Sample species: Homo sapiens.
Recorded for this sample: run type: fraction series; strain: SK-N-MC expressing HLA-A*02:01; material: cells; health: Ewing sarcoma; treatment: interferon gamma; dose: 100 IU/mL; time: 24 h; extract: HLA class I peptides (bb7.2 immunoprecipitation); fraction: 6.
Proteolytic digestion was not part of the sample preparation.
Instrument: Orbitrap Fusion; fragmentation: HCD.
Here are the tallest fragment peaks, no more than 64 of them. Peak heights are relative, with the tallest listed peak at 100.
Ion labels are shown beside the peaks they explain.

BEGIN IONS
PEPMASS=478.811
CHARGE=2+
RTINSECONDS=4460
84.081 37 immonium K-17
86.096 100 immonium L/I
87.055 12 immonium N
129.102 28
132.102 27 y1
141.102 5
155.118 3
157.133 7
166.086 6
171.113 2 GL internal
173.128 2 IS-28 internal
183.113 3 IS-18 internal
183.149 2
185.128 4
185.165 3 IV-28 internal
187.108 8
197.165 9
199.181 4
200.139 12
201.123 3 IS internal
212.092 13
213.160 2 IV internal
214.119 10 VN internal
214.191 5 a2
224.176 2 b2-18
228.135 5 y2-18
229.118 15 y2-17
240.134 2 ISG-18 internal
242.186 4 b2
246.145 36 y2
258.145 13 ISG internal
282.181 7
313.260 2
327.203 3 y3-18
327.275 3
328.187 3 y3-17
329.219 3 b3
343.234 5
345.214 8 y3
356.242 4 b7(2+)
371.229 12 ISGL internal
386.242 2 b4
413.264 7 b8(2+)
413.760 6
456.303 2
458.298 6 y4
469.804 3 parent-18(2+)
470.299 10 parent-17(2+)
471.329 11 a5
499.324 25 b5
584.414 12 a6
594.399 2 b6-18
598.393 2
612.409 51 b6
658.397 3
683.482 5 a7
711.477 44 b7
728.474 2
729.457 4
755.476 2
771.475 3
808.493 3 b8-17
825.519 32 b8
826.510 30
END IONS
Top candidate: KISGLIVNI - 99%
Modified residues: none
Monoisotopic mass: 955.6066 Da
Backbone bonds with an ion: 7 of 8
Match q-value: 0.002
Source protein: High affinity cationic amino acid transporter 1 (SLC7A1, P30825)
Protein positions: 490-498
Species: Homo sapiens
Neutral mass: 955.607 Da
Stretches of unproven order: K1-I2